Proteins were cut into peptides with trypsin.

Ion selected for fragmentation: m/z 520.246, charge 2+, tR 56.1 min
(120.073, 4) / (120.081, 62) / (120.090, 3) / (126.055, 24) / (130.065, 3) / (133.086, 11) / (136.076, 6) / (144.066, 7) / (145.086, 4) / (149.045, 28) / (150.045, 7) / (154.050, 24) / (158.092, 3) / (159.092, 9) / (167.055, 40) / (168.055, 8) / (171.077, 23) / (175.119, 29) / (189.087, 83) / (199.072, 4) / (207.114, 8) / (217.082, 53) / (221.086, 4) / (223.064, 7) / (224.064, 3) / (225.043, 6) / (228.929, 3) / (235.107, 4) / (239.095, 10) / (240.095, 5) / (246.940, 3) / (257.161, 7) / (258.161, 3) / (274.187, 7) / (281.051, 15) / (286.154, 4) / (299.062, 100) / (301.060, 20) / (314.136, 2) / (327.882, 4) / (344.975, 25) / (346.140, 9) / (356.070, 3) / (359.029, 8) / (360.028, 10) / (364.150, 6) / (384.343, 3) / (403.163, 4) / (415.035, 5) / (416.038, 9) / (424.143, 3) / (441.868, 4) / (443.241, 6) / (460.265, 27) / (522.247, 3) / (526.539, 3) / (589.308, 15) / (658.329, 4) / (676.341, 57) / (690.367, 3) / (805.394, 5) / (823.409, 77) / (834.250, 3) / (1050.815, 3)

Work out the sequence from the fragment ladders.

Taking the precursor at m/z 520.246 with its charge of 2+, we get a neutral mass of 1038.477 Da.

The y ions, taken from the C-terminus, build up from water plus a proton (19.018):
y1 175.119: +156.101 = R
y2 274.187: +99.068 = V
y3 460.265: +186.078 = W
y4 589.308: +129.043 = E
y5 676.341: +87.033 = S
y6 823.409: +147.068 = F
Beyond the last y ion, up to the whole peptide (MH+): 216.08 = a gap (could be C + L/I, or D + T, or E + S, in either order)

b series, reading in from the N-terminus, initial value a proton (1.007):
b2 217.082: +216.075 = a gap (could be C + L/I, or D + T, or E + S, in either order)
b3 364.150: +147.068 = F

That gives [216.075]FSEWVR; these steps do not settle the rest.

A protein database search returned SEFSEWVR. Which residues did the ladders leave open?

The gap of 216.075 is SE, calculated 216.075.
The peptide's calculated mass is 1038.477 Da.

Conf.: 0.99
What each peak is: F immonium 120.081; y1-17 158.092; W immonium 159.092; y1 175.119; a2 189.087; b2-18 199.072; int(FS-28) 207.114; b2 217.082; int(FS) 235.107; y2-17 257.161; y2 274.187; y4-18(2+) 286.154; b3-18 346.140; b3 364.150; int(SEW) 403.163; y3-17 443.241; y3 460.265; y4 589.308; y5-18 658.329; y5 676.341; y6-18 805.394; y6 823.409